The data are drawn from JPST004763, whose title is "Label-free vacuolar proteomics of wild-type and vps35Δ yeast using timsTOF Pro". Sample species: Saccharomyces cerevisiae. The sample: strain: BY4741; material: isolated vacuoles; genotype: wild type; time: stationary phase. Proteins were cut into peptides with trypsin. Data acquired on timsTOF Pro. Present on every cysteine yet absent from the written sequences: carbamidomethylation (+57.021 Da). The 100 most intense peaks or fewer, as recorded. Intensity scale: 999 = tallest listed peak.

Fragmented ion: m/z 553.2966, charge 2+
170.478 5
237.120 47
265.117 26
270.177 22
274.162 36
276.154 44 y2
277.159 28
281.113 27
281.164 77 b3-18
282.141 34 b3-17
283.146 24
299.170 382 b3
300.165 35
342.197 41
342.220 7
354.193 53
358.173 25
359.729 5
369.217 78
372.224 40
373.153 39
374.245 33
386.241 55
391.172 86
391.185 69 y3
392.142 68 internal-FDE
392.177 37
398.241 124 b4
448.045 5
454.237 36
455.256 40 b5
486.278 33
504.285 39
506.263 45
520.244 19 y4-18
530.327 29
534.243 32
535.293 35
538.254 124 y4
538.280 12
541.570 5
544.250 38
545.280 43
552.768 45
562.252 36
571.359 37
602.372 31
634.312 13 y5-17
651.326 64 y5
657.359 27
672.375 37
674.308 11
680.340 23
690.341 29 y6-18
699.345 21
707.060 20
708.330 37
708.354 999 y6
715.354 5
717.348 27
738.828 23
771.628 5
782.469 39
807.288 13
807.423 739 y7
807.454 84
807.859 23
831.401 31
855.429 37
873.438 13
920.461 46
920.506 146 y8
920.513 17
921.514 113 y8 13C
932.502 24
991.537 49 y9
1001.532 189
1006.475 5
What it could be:
#1 NALVGLFDEK	99%
Mods: none; Chemical formula: C50H80N12O16; Calculated mass: 1104.5815 Da; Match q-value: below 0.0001; From protein: Inner nuclear membrane protein SRC1 (SRC1, Q03707); Location: 40-49; Taxon: Saccharomyces cerevisiae; Observed mass: 1104.579 Da; Order not fixed by the main ion series: E9-K10